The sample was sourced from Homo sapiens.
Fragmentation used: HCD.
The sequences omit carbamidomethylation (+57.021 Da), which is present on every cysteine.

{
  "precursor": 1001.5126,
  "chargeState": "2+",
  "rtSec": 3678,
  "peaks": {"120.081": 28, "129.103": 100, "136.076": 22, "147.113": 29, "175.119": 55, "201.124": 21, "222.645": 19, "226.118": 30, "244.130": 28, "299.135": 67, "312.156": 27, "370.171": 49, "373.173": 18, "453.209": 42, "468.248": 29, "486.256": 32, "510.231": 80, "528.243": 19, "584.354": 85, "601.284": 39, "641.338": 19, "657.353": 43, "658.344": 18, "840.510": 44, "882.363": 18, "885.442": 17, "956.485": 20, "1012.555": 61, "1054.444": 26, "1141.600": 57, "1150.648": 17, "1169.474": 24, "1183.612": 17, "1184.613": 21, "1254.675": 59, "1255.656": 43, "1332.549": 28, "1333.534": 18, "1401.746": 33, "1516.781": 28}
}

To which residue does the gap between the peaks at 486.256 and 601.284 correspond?
The peaks are 115.028 apart, matching aspartate (D) with residue mass 115.027.

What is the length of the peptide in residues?
The peptide is 17 residues long.

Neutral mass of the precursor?
Mass (neutral) 2001.011 Da, computed as (m/z − 1.00728) × 2.

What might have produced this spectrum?
(ac)-SDKLDFLEGDQKPLAQR [99%]

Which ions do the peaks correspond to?
y1 = 175.119, y5 = 584.354, y7 = 840.510, y9 = 1012.555, y10 = 1141.600, y11 = 1254.675, y12 = 1401.746, y13 = 1516.781, b3 = 373.173, b4 = 486.256, b5 = 601.284, b4-H2O = 468.248, imm. F = 120.081

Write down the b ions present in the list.
b3, b4 and b5.

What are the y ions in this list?
y1, y5, y7, y9, y10, y11, y12 and y13.

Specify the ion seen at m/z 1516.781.
Identity of m/z 1516.781: y13 - the last 13 residues (DFLEGDQKPLAQR), charge 1+.

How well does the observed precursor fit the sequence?
The m/z calculates to 1001.5156, so the error is -3.0 ppm.